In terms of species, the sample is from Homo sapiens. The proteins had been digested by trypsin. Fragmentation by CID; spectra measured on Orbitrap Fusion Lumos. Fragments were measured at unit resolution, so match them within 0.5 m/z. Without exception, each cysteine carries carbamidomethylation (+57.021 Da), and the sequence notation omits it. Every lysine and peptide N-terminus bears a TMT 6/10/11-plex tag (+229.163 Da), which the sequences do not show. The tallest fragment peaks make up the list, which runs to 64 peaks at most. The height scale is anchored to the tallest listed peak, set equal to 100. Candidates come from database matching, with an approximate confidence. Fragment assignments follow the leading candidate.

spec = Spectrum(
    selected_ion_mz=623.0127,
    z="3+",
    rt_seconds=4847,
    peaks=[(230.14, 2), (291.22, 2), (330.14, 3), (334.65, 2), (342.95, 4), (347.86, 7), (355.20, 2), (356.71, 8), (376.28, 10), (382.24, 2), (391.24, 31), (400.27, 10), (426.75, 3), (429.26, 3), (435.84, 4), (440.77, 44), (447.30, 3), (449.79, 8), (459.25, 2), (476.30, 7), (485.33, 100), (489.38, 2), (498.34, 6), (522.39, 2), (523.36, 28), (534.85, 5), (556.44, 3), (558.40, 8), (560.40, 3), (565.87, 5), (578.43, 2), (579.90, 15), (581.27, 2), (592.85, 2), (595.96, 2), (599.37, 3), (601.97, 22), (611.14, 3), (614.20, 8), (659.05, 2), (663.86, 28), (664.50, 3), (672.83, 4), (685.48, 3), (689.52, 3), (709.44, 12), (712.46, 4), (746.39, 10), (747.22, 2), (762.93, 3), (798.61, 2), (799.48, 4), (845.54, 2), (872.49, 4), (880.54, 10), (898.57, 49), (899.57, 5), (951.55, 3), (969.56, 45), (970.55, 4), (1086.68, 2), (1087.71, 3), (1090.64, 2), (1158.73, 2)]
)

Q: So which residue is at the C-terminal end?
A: It is lysine (K).

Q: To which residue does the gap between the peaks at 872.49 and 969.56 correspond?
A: The spacing of 97.07 matches proline (P), whose residue mass is 97.05.

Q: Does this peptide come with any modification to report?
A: Yes, list oxidation on M11.

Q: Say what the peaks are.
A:
376.28  y1 +K
523.36  y2 +M[Oxidation]
709.44  y4 +SV
355.20  y4^2+
872.49  y5 +Y
969.56  y6 +P
485.33  y6^2+
534.85  y7^2+ +V
578.43  y8^2+ +S
685.48  y10^2+ +TI
599.37  b3 +MHT
712.46  b4 +I
356.71  b4^2+
799.48  b5 +S
400.27  b5^2+
898.57  b6 +V
449.79  b6^2+
1158.73  b8 +PY
579.90  b8^2+
672.83  b10^2+ +SV
746.39  b11^2+ +M[Oxidation]
951.55  y6-18
581.27  b3-18
391.24  b5-18^2+
880.54  b6-18
440.77  b6-18^2+
663.86  b10-18^2+
899.57  b6 isotope
970.55  y6 isotope

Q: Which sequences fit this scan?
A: MHTISVPYSVM[Oxidation]K (confidence 0.99)

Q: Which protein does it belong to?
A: Disco-interacting protein 2 homolog B (DIP2B, Q9P265), residues 579 to 590.